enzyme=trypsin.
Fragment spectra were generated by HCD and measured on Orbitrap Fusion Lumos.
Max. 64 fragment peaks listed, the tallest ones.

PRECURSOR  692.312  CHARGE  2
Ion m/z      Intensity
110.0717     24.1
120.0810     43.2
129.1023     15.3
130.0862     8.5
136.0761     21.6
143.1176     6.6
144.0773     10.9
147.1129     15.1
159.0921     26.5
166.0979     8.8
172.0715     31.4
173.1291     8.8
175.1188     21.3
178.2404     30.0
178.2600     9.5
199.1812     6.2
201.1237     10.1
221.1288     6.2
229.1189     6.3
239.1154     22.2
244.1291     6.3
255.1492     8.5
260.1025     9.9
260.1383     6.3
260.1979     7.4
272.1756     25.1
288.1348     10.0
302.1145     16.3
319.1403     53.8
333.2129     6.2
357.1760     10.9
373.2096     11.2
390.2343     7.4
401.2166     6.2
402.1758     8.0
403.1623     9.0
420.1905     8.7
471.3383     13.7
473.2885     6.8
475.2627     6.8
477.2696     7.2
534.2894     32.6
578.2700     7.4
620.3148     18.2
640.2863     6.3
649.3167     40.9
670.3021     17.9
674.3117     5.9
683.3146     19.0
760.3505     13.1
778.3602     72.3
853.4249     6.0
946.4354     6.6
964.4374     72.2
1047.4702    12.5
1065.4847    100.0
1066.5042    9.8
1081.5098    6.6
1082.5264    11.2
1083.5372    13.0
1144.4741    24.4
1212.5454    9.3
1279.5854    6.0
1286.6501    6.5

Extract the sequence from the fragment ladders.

Converting the precursor at m/z 692.312 (2+) to neutral mass gives 1382.609 Da.

y fragments, read from the C-terminus, starting with one water and one proton (19.018):
y1 147.1129: +128.0951 = K
y3 333.2129: +186.1000 = a gap that could be S + V
y4 390.2343: +57.0214 = G
y5 477.2696: +87.0353 = S
y6 534.2894: +57.0198 = G
y7 649.3167: +115.0273 = D
y8 778.3602: +129.0435 = E
y9 964.4374: +186.0772 = W
y10 1065.4847: +101.0473 = T
y11 1212.5454: +147.0607 = F
From the end of the y ladder to the whole peptide (MH+): 171.07 = a gap that could be G + N

Reading the b ions from the N-terminus, with a proton (1.007) as the start:
b2 172.0715: +171.0642 = a gap that could be G + N
b3 319.1403: +147.0688 = F
b4 420.1905: +101.0502 = T

Putting the steps together: [171.0642 Da]FTWEDGSG[186.1000 Da]K. This is not a full sequence.

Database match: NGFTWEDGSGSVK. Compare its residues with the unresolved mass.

NG accounts for the 171.0642 gap (calc. 171.064).
SV accounts for the 186.1000 gap (calc. 186.100).
Calculated mass 1382.610 Da; observed 1382.609 Da.

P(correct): 0.99
Peak labels:
| m/z | ion |
|---|---|
| 120.0810 | imm. F |
| 129.1023 | y1-H2O |
| 130.0862 | y1-NH3 |
| 144.0773 | a2 |
| 147.1129 | y1 |
| 159.0921 | imm. W |
| 172.0715 | b2 |
| 244.1291 | GSV internal |
| 260.1383 | TW-CO internal |
| 288.1348 | TW internal |
| 302.1145 | b3-NH3 |
| 319.1403 | b3 |
| 333.2129 | y3 |
| 373.2096 | y4-NH3 |
| 390.2343 | y4 |
| 402.1758 | b4-H2O |
| 403.1623 | b4-NH3 |
| 420.1905 | b4 |
| 477.2696 | y5 |
| 534.2894 | y6 |
| 649.3167 | y7 |
| 683.3146 | p-H2O++ |
| 760.3505 | y8-H2O |
| 778.3602 | y8 |
| 946.4354 | y9-H2O |
| 964.4374 | y9 |
| 1047.4702 | y10-H2O |
| 1065.4847 | y10 |
| 1212.5454 | y11 |